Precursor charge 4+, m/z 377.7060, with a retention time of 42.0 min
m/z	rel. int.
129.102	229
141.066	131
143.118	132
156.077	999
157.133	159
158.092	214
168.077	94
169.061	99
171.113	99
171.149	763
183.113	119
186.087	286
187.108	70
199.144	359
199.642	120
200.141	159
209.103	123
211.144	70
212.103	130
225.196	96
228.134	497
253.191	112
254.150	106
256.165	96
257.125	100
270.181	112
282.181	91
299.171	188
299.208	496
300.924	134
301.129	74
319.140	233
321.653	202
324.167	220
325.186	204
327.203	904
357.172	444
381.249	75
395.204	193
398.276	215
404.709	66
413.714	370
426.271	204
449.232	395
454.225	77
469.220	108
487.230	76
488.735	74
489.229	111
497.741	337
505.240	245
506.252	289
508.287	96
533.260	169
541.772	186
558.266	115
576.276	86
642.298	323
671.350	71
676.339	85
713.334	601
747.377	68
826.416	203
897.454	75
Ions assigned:
156.077	y1
327.203	b4
171.149	a2
713.334	y5
228.134	internal VAG
299.208	a4
357.172	y5++
449.232	y7++
413.714	y6++
199.144	b2
497.741	y8-NH3++
642.298	y4
506.252	y8++
186.087	internal AN
505.240	y3
319.140	y2
324.167	internal HK[Carboxymethyl]
398.276	a5
158.092	internal AN-CO
426.271	b5
826.416	y6
321.653	y4++
395.204	internal AHK[Carboxymethyl]
299.171	internal NAL
541.772	y9++
533.260	y9-NH3++
143.118	internal VA-CO
209.103	internal AH
558.266	internal AHK[Carboxymethyl]Y
270.181	b3
257.125	internal ANA
171.113	internal VA
256.165	internal ALA
508.287	internal LAHK[Carboxymethyl]
487.230	y3-H2O
897.454	y7
301.129	y2-H2O
Proposed sequence: VVAGVANALAHK[Carboxymethyl]YH, probability 75%; another sequence or form, probability 25%
Neutral mass: 1506.795 Da

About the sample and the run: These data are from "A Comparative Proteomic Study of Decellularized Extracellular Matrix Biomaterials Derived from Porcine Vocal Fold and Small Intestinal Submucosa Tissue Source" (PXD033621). The sample was taken from Sus scrofa. Recorded for this sample: material: vocal fold; treatment: native (not decellularized). The protein sample was treated with trypsin for digestion. Spectra from Orbitrap Fusion.